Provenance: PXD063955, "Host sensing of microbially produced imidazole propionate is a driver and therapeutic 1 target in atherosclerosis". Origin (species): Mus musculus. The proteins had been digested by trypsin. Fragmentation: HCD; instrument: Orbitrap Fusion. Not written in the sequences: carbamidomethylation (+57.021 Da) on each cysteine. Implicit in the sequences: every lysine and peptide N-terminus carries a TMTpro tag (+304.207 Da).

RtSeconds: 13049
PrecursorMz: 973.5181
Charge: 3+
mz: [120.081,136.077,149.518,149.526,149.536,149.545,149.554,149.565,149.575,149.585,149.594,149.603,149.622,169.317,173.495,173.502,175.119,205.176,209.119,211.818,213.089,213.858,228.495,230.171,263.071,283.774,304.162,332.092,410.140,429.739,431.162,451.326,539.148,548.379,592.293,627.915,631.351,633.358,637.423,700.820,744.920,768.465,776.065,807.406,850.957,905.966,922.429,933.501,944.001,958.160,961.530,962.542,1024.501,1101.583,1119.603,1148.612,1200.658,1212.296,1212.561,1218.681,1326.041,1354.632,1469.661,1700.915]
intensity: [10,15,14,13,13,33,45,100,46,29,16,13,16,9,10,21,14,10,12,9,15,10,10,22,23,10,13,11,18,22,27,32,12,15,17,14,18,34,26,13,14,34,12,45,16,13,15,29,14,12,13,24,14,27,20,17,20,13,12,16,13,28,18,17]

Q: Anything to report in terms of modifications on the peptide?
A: No reportable modification.

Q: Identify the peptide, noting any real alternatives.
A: GGVDVSGGVSVPDINLGEGHMSVK - 0.90

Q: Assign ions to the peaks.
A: 451.33 y1, 637.42 y3, 768.47 y4, 962.54 y6, 1148.61 y8, 631.35 y9++, 744.92 y11++, 1700.92 y13, 850.96 y13++, 944.00 y15++, 633.36 b4, 933.50 b8, 1119.60 b10, 1218.68 b11, 1101.58 b10-H2O, 1200.66 b11-H2O
Apparently also in the isolation window: GDDGIFDDNFIEER, charge 2, m/z 973.46; its peaks: 175.12 y1, 304.16 y2, 592.29 b3, 807.41 y6, 922.43 y7, 1024.50 b7, 1354.63 y11, 1469.66 y12